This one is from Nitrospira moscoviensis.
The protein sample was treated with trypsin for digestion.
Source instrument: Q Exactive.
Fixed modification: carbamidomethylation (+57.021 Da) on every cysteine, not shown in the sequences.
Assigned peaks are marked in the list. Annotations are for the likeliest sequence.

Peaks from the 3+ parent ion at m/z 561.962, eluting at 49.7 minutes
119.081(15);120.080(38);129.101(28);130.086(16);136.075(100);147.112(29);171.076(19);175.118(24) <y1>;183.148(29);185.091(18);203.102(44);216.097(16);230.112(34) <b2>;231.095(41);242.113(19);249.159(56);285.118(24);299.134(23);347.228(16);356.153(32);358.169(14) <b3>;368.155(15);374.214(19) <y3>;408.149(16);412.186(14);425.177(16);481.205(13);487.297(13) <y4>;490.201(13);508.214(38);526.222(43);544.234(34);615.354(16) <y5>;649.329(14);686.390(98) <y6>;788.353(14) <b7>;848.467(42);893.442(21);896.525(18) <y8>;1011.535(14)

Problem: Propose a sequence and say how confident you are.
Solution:
* TQQTTNNPIAQLAQR (confidence 99%)

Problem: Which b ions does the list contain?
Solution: b2, b3 and b7.

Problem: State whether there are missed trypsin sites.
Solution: There are none.

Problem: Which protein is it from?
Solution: Uncharacterized protein (NITMOv2_1370, A0A0K2GB31), residues 52 to 66.

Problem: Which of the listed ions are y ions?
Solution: y1, y3, y4, y5, y6 and y8.